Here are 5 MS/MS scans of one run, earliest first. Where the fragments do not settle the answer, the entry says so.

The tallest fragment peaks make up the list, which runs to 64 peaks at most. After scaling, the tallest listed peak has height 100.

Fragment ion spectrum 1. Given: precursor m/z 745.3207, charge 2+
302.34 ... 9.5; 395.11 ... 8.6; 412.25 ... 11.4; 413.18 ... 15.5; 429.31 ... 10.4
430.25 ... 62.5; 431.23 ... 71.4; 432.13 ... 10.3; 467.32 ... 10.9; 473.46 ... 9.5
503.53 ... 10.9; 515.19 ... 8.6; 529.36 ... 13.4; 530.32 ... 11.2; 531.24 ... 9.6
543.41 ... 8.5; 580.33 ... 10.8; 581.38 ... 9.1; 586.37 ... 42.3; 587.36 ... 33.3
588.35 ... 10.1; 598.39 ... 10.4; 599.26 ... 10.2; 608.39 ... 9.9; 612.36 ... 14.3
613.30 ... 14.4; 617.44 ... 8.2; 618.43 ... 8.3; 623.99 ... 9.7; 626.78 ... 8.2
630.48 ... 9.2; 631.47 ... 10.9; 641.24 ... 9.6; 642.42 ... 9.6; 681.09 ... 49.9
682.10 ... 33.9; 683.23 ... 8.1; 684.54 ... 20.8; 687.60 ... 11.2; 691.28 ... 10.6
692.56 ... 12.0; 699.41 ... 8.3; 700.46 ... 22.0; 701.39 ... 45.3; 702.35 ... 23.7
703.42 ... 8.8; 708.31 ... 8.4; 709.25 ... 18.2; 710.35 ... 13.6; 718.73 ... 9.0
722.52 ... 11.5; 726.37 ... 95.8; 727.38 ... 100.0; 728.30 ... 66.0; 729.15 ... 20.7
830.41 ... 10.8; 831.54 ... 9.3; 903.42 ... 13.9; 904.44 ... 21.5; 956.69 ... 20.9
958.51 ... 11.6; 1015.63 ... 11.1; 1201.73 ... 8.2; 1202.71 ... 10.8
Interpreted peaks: 515.19 is b6-NH3 | 586.37 is y5 | 681.09 is y12++ | 701.39 is y6 | 702.35 is y6 M+1 | 830.41 is y7 | 904.44 is b9 | 958.51 is y8 | 1015.63 is y9 | 1201.73 is y11
Match: GAC(cam)GQ(deam)GQEDPNSLR
Reliability: 0.70
Competing matches: none in contention

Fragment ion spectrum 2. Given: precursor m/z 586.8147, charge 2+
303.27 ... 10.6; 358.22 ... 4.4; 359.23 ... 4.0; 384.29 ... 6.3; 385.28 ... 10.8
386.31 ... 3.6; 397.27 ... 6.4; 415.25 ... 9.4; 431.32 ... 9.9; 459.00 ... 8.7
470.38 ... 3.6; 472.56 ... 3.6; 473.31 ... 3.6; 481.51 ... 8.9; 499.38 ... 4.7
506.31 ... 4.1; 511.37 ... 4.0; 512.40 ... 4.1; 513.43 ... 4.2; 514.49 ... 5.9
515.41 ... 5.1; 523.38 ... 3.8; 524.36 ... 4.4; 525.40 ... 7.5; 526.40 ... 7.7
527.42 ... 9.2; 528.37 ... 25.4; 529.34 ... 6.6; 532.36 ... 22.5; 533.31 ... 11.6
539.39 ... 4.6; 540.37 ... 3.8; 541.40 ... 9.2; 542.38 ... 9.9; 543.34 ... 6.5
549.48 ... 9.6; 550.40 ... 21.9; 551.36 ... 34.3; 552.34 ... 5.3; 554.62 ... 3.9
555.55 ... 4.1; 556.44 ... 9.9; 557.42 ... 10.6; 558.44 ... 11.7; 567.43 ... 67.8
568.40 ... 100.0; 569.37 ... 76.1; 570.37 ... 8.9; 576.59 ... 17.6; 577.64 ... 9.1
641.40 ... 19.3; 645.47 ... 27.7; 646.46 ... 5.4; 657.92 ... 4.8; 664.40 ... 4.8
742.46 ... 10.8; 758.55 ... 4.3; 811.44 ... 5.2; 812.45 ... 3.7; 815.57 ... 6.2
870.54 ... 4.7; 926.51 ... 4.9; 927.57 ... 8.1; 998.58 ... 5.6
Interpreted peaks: 303.27 is y3 | 358.22 is b3 | 397.27 is b4-H2O | 415.25 is b4 | 431.32 is y4 | 459.00 is y9++ | 528.37 is b5 | 529.34 is b5 M+1 | 532.36 is y5 | 641.40 is b6 | 645.47 is y6 | 646.46 is y6 M+1 | 742.46 is b7 | 758.55 is y7 | 815.57 is y8 | 870.54 is b8 | 927.57 is b9 | 998.58 is b10
Match: (fo)-EVTGIITQGAR
Reliability: 0.85
Competing matches: none in contention
Calculated monoisotopic mass: 1171.6197 Da
Mass error: -4.1 ppm
Cleavages seen: 9 of 10
From protein: Lactadherin (MFGE8, Q08431)
Protein positions: 298-308
Species: Homo sapiens

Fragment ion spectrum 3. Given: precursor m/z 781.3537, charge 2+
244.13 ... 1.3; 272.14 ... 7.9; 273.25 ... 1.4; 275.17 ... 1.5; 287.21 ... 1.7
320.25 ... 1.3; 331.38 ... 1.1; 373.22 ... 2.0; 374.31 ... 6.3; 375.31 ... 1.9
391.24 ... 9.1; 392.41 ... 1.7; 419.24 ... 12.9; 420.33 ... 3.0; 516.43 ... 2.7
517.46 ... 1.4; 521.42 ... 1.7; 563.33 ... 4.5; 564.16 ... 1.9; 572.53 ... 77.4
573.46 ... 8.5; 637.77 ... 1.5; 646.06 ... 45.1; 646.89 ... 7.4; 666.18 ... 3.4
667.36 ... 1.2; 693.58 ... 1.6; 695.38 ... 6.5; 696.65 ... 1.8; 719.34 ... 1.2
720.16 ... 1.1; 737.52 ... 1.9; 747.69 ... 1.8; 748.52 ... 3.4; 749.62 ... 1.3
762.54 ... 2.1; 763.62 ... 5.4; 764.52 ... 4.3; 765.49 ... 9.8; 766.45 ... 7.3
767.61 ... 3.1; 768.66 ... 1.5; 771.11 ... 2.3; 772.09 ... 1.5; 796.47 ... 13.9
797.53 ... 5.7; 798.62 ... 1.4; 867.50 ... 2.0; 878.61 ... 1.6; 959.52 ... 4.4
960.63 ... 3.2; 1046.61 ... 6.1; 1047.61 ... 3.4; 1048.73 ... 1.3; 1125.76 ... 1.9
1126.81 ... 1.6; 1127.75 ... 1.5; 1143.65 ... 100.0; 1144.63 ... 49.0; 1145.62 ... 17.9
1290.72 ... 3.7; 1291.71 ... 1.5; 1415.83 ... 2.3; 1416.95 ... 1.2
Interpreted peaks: 272.14 is b3 | 391.24 is a4 | 419.24 is b4 | 420.33 is y3 | 516.43 is b5 | 563.33 is y9-H2O++ | 572.53 is y9++ | 646.06 is y10++ | 695.38 is y5 | 748.52 is b7-H2O | 749.62 is b7-H2O M+1 | 766.45 is b7 | 767.61 is b7 M+1 | 796.47 is y6 | 797.53 is y6 M+1 | 867.50 is b8 | 959.52 is y7 | 960.63 is y7 M+1 | 1046.61 is y8 | 1047.61 is y8 M+1 | 1143.65 is y9 | 1144.63 is y9 M+1 | 1290.72 is y10 | 1291.71 is y10 M+1 | 1415.83 is b12 | 1416.95 is b12 M+1
Match: GDVFPSYTC(pam)TC(cam)LK
Reliability: 0.75
Competing matches: none in contention

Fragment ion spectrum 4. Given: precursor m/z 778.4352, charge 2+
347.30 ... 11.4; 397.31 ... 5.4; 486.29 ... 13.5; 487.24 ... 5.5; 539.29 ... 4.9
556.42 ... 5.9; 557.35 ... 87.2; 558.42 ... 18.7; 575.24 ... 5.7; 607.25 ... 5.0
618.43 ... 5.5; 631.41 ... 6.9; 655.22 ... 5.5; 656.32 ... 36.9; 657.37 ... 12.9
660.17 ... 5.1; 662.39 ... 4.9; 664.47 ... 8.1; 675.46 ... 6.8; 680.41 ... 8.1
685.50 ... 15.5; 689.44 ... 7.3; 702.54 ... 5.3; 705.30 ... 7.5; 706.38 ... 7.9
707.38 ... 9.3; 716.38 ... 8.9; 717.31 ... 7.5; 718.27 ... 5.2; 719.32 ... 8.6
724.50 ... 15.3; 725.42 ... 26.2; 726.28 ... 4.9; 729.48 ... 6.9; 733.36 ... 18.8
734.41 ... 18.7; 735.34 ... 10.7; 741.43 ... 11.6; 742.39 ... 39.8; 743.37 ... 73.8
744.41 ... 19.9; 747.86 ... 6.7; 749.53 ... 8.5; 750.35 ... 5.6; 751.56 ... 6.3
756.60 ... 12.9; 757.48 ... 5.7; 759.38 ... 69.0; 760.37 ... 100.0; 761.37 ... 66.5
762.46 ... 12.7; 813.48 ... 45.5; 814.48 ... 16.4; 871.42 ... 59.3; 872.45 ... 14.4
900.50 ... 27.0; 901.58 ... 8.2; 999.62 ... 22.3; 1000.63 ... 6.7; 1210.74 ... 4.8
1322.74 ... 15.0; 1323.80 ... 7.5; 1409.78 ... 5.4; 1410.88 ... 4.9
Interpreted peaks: 347.30 is y3 | 397.31 is b4-H2O | 486.29 is b5 | 487.24 is b5 M+1 | 557.35 is y5 or b6 | 656.32 is b7 | 657.37 is b7 M+1 | 685.50 is y6 | 725.42 is b8-H2O | 726.28 is b8-H2O M+1 | 743.37 is b8 | 744.41 is b8 M+1 | 756.60 is y7 | 757.48 is y7 M+1 | 813.48 is y8 | 814.48 is y8 M+1 | 871.42 is b10 | 872.45 is b10 M+1 | 900.50 is y9 | 901.58 is y9 M+1 | 999.62 is y10 | 1000.63 is y10 M+1 | 1322.74 is b14 | 1323.80 is b14 M+1
Match: (fo)-TLTAAAVSGAQPILSK
Reliability: 0.90
Competing matches: none in contention
Calculated monoisotopic mass: 1554.8617 Da
Mass error: -3.8 ppm
Cleavages seen: 8 of 15
From protein: Perilipin-3 (PLIN3, O60664)
Protein positions: 69-84
Species: Homo sapiens

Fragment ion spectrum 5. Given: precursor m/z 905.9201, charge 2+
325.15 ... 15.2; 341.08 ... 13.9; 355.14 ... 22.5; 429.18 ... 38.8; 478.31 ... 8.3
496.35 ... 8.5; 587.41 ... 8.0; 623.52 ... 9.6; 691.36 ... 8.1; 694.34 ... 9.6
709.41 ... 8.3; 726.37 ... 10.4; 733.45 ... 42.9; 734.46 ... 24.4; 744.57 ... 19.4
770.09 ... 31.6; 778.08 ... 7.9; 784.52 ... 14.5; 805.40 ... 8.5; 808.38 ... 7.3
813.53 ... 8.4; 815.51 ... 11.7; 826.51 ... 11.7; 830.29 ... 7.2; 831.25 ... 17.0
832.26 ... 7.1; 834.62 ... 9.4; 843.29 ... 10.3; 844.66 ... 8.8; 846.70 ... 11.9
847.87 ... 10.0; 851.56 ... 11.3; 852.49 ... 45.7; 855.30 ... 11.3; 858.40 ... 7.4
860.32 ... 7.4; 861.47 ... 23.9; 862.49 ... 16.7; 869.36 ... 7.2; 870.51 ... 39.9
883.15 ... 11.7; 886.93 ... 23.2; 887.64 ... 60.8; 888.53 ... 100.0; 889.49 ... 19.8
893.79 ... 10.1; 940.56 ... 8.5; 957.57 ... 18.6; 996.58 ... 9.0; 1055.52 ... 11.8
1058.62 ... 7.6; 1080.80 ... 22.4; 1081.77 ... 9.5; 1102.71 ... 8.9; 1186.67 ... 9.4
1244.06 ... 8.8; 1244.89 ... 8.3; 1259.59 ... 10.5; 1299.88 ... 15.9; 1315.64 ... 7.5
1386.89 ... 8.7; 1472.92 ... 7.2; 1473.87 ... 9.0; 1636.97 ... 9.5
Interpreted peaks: 478.31 is y5-H2O | 496.35 is y5 | 587.41 is a6 | 691.36 is y8-H2O | 709.41 is y8 | 726.37 is b7-H2O | 744.57 is b7 | 815.51 is b8 | 996.58 is y11 | 1102.71 is b11 | 1315.64 is b14
Match: ATLDVDEAGTEAAAATSFA
Reliability: 0.65
Competing matches: none in contention

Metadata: The sample was obtained from Homo sapiens. The study compares the proteome of ruptured (ulcerated) regions of human carotid atherosclerotic plaques with stable plaque tissue from the same specimens, using the PROTOMAP approach. Sample details: material: carotid atherosclerotic plaque tissue; clinical group: carotid atherosclerosis; method: SDS-PAGE in-gel tryptic digest, label-free LC-MS/MS; fraction: gel band 12. Protease used: trypsin. The technique used to fragment the peptides was CID. MS2 resolution: low (0.5 m/z tolerance).